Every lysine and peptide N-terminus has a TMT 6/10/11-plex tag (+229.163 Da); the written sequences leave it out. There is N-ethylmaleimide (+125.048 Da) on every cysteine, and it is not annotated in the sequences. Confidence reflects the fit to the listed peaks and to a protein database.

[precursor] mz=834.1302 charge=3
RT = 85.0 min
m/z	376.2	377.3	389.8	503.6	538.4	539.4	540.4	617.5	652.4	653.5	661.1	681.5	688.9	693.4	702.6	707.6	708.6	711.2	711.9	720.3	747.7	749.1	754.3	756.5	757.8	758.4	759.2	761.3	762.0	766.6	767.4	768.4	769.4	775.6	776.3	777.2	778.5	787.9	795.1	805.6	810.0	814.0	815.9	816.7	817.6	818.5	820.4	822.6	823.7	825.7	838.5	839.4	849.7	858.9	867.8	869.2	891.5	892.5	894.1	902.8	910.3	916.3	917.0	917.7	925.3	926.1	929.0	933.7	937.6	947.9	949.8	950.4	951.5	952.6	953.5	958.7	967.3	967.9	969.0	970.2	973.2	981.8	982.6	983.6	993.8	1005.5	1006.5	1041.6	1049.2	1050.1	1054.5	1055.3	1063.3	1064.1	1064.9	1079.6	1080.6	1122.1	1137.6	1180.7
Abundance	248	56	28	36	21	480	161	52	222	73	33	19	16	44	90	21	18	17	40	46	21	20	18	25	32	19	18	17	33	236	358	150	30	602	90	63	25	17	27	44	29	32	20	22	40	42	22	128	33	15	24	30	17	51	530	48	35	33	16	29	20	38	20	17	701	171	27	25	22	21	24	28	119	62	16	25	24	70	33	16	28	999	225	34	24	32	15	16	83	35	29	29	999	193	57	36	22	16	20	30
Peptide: IHNLALNCSTQLADLYK
Estimated probability: 0.99
Molecular formula: C106[13C]8H184N26[15N]2O32S
Bonds covered: 10 of 16
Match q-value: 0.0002
Organism: Mus musculus
Measured neutral mass: 2499.369 Da
Order not shown by the fragments: I1-A5, C8-S9, T10-Q11
Fragment annotation: 376.2: y1 | 377.3: y1 isotope | 539.4: y2 | 540.4: y2 isotope | 652.4: y3 | 653.5: y3 isotope | 702.6: b10-H2O^2+ | 766.6: b11-H2O^2+ | 767.4: y4 | 768.4: y4 isotope | 775.6: b11^2+ | 778.5: b5 | 838.5: y5 | 867.8: b13^2+ | 891.5: b6 | 925.3: b14^2+ | 951.5: y6 | 952.6: y6 isotope | 981.8: b15^2+ | 1005.5: b7 | 1006.5: b7 isotope | 1063.3: b16^2+ | 1180.7: y8

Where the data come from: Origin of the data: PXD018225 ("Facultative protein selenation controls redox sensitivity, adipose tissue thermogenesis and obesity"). Sample organism: Mus musculus. Digestion of the proteins employed trypsin. Instrument: LTQ Orbitrap Velos; fragmentation: CID. Fragment m/z values are accurate only to about 0.5.